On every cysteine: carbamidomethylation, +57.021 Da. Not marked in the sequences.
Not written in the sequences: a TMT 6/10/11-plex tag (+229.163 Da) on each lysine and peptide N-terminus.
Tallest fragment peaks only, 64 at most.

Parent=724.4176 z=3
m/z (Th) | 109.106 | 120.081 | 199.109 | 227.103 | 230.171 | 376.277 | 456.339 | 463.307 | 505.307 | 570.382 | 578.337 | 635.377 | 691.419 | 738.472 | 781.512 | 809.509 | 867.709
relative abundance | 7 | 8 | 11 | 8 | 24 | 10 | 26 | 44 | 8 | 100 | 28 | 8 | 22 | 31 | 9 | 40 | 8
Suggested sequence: ILNPAAIPEGQFIDSK
Reliability: 99%
Mods: only the fixed ones
Calculated mass: 2170.2403 Da
Mass error: -4.3 ppm
Bond coverage: 8 of 15
Precursor neutral mass: 2170.231 Da
Peak assignments:
* 120.081 = F immonium
* 199.109 = int(PE-28)
* 227.103 = int(PE)
* 230.171 = cleaved tag
* 376.277 = y1
* 456.339 = b2
* 463.307 = y2
* 570.382 = b3
* 578.337 = y3
* 691.419 = y4
* 738.472 = b5
* 781.512 = a6
* 809.509 = b6

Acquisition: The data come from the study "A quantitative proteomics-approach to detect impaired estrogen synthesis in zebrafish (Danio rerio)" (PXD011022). The sample under study is from Danio rerio. Zebrafish were exposed for 21 days to the aromatase inhibitor fadrozole at 0, 0.1, 1 and 10 µg/L in a fish short-term reproduction assay to link aromatase inhibition with reproductive effects. Liver and gonad proteomes of each sex were quantified by TMT-6plex, with the dose groups and replicates pooled into one multiplexed run per tissue. Sample conditions: material: liver; time: 21 days exposure. The proteins had been digested by trypsin. Mass spectrometer: Q Exactive.